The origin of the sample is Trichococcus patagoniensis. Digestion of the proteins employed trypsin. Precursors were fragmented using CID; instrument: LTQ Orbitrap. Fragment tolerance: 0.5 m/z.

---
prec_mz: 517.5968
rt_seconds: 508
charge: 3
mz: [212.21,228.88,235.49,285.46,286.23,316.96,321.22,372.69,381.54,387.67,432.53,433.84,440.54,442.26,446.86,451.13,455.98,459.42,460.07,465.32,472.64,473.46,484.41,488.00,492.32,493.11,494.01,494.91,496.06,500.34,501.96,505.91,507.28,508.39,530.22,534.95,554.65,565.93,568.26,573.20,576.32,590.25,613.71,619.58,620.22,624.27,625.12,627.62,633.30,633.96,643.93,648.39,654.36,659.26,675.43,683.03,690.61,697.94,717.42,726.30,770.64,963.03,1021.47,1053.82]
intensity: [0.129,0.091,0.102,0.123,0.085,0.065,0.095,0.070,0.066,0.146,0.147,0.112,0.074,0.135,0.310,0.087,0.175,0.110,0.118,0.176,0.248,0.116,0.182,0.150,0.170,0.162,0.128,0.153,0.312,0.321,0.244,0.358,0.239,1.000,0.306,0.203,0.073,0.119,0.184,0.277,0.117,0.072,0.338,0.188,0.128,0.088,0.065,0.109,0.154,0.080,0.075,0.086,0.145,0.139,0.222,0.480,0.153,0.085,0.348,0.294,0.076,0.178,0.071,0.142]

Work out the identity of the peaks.
387.67 -> y7++, 442.26 -> y4-NH3, 446.86 -> b8++, 459.42 -> y4, 496.06 -> y9++, 530.22 -> y5, 590.25 -> b11++, 633.30 -> y11++, 654.36 -> b12++, 659.26 -> y6, 683.03 -> y12++, 717.42 -> y13-H2O++, 726.30 -> y13++, 1021.47 -> b9

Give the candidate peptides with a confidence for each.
{"VSVKM(ox)ESDEASKPK": "99%"}

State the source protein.
ATP-dependent RNA helicase DbpA (dbpA, A0A2T5IB93), residues 204 to 217.

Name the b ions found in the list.
b8, b9, b11 and b12.

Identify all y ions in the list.
y4, y5, y6, y7, y9, y11, y12 and y13.

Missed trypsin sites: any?
Missed sites: 1, after K4.